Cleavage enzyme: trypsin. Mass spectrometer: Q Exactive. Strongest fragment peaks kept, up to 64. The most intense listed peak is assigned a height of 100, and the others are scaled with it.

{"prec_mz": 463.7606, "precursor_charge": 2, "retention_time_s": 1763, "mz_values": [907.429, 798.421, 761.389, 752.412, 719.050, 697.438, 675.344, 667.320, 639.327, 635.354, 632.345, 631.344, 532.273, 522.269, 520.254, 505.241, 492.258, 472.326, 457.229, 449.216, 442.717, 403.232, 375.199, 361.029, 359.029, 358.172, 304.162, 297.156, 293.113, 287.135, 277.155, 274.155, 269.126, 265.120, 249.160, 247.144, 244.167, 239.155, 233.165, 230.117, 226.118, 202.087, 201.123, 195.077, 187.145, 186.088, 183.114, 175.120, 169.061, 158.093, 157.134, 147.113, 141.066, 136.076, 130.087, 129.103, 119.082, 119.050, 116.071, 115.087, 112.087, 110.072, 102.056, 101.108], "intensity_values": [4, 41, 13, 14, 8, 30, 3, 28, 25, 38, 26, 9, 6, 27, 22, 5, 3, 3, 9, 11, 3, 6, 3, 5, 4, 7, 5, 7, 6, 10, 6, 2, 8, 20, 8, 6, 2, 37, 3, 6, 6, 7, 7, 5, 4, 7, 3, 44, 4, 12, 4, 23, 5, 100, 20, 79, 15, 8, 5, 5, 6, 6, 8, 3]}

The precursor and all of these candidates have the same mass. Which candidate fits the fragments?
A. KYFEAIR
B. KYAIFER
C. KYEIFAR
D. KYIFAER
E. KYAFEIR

Answer D: KYIFAER. b and y ions matched: 4 for A, 5 for B, 4 for C, 7 for D and 4 for E.

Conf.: very strong
Annotated peaks:
ion	m/z
a(1)+	101.11
E immonium	102.06
R-NH3 immonium	112.09
Y immonium	136.08
y(1)-NH3+	158.09
y(1)+	175.12
b(2)-H2O+	274.16
y(2)-NH3+	287.14
y(2)+	304.16
y(3)-NH3+	358.17
y(3)+	375.20
y(4)-NH3+	505.24
y(4)+	522.27
y(5)+	635.35
b(6)+	752.41
y(6)+	798.42